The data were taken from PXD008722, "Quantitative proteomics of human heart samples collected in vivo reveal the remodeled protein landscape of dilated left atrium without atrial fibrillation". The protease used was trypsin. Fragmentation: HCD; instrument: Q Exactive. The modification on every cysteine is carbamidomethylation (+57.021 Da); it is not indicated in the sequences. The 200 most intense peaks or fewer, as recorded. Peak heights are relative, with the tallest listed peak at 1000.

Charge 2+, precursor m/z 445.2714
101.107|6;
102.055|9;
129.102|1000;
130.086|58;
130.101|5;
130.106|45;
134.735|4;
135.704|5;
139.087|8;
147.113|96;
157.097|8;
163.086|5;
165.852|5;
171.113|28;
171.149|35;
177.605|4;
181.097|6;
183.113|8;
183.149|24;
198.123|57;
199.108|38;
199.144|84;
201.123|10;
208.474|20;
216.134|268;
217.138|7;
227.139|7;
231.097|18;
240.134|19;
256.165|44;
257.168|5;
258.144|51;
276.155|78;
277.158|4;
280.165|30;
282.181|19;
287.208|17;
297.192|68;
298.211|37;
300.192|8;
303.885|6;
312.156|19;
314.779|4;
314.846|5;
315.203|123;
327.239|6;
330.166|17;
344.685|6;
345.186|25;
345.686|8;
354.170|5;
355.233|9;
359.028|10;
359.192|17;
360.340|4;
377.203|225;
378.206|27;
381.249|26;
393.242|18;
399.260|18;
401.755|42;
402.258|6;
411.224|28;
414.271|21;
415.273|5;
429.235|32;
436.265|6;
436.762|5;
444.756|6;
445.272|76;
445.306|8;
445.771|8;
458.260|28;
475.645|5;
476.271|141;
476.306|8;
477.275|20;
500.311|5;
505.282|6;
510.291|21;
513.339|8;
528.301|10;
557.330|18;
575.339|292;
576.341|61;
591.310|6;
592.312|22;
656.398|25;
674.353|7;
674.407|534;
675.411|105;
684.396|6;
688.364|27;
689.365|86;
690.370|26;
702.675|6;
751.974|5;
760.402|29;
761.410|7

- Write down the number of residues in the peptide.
  It has 8 residues.

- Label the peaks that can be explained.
  y1+ +K 147.113 | y2+ +E 276.155 | y3+ +T 377.203 | y4+ +V 476.271 | y5+ +V 575.339 | y6+ +V 674.407 | y7++ +K 401.755 | b2+ +SK 216.134 | b3+ +V 315.203 | b4+ +V 414.271 | b5+ +V 513.339 | y1-H2O+ 129.102 | y1-NH3+ 130.086 | y2-H2O+ 258.144 | y3-H2O+ 359.192 | y4-H2O+ 458.260 | y5-H2O+ 557.330 | y6-H2O+ 656.398 | y7-NH3++ 393.242 | b2-H2O+ 198.123 | b2-NH3+ 199.108 | b3-H2O+ 297.192 | a3+ 287.208 | parent-H2O++ 436.265 | parent-NH3++ 436.762 | parent++ 445.272 | internal VV-CO 171.149 | internal VT-H2O 183.113 | internal VV 199.144 | internal VT 201.123 | internal TE 231.097 | internal VVT-H2O 282.181 | internal VVV 298.211 | internal VVT 300.192 | internal VTE-H2O 312.156 | internal KVV 327.239 | internal VTE 330.166 | internal VVVT 399.260 | internal VVTE 429.235 | imm(K) 101.107 | imm(E) 102.055 | y1-H2O+ isotope 130.106 | b2+ isotope 217.138 | y2+ isotope 277.158 | y3+ isotope 378.206 | y7++ isotope 402.258 | b4+ isotope 415.273 | parent++ isotope 445.771 | y4+ isotope 477.275 | y5+ isotope 576.341 | y6+ isotope 675.411

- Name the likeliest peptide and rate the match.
  SKVVVTEK
Reliability: confident
Not ruled out: none close

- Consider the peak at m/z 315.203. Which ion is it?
  What appears at m/z 315.203 is b3+, namely the first 3 residues (SKV), charge 1+.